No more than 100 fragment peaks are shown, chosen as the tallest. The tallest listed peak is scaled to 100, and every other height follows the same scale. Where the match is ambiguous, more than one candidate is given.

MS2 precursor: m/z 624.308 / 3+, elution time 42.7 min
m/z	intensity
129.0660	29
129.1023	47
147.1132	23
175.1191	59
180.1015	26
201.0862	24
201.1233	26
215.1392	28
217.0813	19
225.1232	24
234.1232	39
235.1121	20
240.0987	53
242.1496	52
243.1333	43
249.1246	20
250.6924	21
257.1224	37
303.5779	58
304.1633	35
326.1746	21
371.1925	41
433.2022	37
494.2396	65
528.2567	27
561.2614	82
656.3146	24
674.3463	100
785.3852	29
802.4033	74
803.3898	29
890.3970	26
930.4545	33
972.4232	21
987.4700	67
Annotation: 175.12 -> y1 | 304.16 -> y2 | 433.20 -> y3 | 561.26 -> y4 | 674.35 -> y5 | 802.40 -> y6 | 930.45 -> y7 | 242.15 -> b2 | 371.19 -> b3 | 785.39 -> y6-NH3 | 225.12 -> b2-NH3 | 201.09 -> int EA | 215.14 -> int EL-CO | 243.13 -> int EL | 257.12 -> int QQ
Best hit: LQELEAEQQQIQEER
Assignment confidence: 99%
Monoisotopic mass: 1869.9068 Da
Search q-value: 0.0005
Measured neutral mass: 1869.902 Da

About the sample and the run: The specimen is from Bos taurus. Conditions of this sample: strain: German Holstein; material: kidney cortex and medulla; medium: total mixed ration, 15% crude protein. Digestion protease: trypsin. Which instrument? Q Exactive HF.